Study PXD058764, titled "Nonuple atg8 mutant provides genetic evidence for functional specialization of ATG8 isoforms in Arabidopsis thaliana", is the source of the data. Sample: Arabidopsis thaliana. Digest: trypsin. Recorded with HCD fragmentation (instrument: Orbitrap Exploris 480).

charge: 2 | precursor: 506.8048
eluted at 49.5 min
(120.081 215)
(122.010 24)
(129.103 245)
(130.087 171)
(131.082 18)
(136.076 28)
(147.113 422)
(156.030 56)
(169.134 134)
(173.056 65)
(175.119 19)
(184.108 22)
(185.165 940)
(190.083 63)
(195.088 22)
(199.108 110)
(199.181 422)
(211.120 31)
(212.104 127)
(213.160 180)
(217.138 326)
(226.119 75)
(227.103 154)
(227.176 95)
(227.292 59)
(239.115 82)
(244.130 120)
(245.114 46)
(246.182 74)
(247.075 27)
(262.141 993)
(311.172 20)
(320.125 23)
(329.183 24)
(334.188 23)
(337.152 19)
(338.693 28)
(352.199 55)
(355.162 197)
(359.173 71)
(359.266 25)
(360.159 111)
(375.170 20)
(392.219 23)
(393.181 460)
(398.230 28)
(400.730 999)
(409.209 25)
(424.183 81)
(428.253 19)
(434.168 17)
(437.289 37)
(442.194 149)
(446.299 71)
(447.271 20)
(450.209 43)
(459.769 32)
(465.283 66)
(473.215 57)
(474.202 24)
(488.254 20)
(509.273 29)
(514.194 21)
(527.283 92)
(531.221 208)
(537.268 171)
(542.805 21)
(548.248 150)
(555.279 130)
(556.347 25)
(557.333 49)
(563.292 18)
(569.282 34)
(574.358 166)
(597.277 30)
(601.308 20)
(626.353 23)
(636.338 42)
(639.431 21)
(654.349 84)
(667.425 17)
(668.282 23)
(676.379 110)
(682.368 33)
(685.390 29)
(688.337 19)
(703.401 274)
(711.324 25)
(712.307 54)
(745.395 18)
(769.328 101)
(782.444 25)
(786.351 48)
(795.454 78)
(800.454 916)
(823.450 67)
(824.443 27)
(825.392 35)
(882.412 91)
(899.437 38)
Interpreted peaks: y1 +K (147.113); y2 +V (246.182); y3 +I (359.266); y4 +S (446.299); y5 +Q (574.358); y6 +E (703.401); y7 +P (800.454); y7^2 (400.730); b2 +VI (213.160); b6 (654.349); y1-H2O (129.103); y1-NH3 (130.087); y5-H2O (556.347); y5-NH3 (557.333); y6-H2O (685.390); y7-H2O (782.444); y7-NH3^2 (392.219); b6-H2O (636.338); a2 (185.165); a6 (626.353); int QSI-H2O (311.172); int QSI (329.183); int PEQ-H2O (337.152); int PEQ (355.162); int QSIV (428.253); int PEQS (442.194); int PEQSI (555.279)
Sequence: VIPEQSIVK
Probability: 0.99
Precursor mass error: -1.4 ppm | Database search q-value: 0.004 | Precursor neutral mass: 1011.595 Da | Stretches of unproven order: V1-I2